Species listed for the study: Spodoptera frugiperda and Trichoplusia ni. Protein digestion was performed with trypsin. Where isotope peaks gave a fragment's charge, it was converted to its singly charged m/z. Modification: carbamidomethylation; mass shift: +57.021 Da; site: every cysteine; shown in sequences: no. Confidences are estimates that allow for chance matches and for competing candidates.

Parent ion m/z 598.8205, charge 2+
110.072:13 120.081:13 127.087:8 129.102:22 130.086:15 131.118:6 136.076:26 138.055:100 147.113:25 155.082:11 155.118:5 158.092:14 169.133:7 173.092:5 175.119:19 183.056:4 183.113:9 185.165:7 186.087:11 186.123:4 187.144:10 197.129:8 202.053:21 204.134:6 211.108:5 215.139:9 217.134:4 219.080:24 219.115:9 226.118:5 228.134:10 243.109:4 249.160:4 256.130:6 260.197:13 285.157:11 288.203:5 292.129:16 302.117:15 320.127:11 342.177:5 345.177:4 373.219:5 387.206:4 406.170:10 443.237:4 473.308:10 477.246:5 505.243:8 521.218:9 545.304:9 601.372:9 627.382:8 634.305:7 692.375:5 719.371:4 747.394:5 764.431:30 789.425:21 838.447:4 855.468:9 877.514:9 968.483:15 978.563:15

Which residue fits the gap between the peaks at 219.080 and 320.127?
Taking the difference yields 101.047, in agreement with threonine (T), residue mass 101.048.

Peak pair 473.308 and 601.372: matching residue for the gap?
Observed 128.064, residue mass 128.059, matched to glutamine (Q).

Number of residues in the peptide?
A total of 10 residues.

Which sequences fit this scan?
1. AM[Oxidation]TIYQNVLK (very high)

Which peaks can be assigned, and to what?
y6	764.431
imm(Y)	136.076
y1	147.113
b2	219.080
y1-H2O	129.102
a3	292.129
y8	978.563
y1-NH3	130.086
b3-H2O	302.117
y2	260.197
b2-CH4SO	155.082
b3	320.127
internal YQN	406.170
y4	473.308
y7	877.514
y5	601.372
internal YQNV	505.243
b3-CH4SO	256.130
internal QNV	342.177

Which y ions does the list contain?
y1, y2, y4, y5, y6, y7 and y8.

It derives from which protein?
Signal recognition particle subunit SRP72 (SFRICE_007938, A0A2H1V6P4, Spodoptera frugiperda), residues 241 to 250 (shared; other genes: 1).

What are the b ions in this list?
b2 and b3.

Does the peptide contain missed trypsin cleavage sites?
The peptide contains none.